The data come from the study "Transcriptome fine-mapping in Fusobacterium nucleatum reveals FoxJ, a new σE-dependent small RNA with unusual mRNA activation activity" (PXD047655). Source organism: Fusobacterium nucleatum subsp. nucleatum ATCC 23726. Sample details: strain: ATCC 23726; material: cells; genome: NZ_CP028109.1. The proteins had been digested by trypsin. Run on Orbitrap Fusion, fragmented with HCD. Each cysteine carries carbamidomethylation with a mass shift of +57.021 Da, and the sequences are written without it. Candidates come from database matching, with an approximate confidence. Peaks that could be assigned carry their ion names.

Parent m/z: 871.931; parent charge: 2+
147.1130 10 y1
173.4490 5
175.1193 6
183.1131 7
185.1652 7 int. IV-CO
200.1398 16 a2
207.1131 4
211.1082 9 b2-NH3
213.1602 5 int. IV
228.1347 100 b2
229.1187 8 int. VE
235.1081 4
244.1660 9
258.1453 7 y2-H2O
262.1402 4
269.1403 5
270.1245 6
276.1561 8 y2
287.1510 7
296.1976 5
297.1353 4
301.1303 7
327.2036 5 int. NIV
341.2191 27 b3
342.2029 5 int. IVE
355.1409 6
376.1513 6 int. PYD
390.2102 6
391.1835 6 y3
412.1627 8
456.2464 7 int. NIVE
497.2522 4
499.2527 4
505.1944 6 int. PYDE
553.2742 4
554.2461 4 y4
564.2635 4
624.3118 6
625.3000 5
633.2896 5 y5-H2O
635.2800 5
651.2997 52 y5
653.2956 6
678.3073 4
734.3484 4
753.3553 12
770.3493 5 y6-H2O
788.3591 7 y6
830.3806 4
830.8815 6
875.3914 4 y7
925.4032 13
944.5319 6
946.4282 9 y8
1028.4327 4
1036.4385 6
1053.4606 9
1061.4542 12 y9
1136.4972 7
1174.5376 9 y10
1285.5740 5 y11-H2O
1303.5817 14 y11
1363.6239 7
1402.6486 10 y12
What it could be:
1. INIVEIDASHPYDEK: fair, 70%
2. LNIVEIDASHPYDEK: speculative, 30%
Precursor neutral mass: 1741.847 Da